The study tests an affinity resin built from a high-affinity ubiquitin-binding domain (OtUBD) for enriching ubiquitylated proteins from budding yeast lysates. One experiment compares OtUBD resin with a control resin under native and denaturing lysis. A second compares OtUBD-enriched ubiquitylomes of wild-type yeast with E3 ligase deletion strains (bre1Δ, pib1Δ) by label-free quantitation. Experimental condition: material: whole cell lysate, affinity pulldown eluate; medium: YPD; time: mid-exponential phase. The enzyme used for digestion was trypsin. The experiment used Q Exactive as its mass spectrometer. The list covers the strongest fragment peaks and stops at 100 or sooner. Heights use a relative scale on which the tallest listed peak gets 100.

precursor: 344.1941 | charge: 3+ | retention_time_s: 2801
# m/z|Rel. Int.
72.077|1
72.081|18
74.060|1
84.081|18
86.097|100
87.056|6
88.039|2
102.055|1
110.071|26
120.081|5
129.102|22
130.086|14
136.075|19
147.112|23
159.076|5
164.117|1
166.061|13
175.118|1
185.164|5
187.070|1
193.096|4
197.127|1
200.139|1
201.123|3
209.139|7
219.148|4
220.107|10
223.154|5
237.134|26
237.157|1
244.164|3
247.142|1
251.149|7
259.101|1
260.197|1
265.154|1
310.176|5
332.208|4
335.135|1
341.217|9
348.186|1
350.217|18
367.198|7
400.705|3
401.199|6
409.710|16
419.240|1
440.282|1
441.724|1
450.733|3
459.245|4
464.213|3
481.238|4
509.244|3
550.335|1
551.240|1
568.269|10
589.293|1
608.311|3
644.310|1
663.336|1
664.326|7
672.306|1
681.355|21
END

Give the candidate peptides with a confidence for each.
#1 LVHLSNGYK (prob. 0.99)

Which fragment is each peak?
- immonium V, 72.081
- y1^2+, 74.060
- immonium K-17, 84.081
- immonium L/I, 86.097
- immonium N, 87.056
- immonium H, 110.071
- y1-18, 129.102
- y1-17, 130.086
- immonium Y, 136.075
- y1, 147.112
- a2, 185.164
- LS internal, 201.123
- VH-28 internal, 209.139
- HL-28 internal, 223.154
- VH internal, 237.134
- HL internal, 251.149
- SNG internal, 259.101
- y2, 310.176
- b3-18, 332.208
- NGY internal, 335.135
- b3, 350.217
- y3, 367.198
- y7-18^2+, 400.705
- y7-17^2+, 401.199
- y7^2+, 409.710
- y8-17^2+, 450.733
- y8^2+, 459.245
- y4-17, 464.213
- y4, 481.238
- b5, 550.335
- y5-17, 551.240
- y5, 568.269
- y6-17, 664.326
- y6, 681.355

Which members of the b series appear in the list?
b3 and b5.

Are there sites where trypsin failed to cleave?
No missed sites.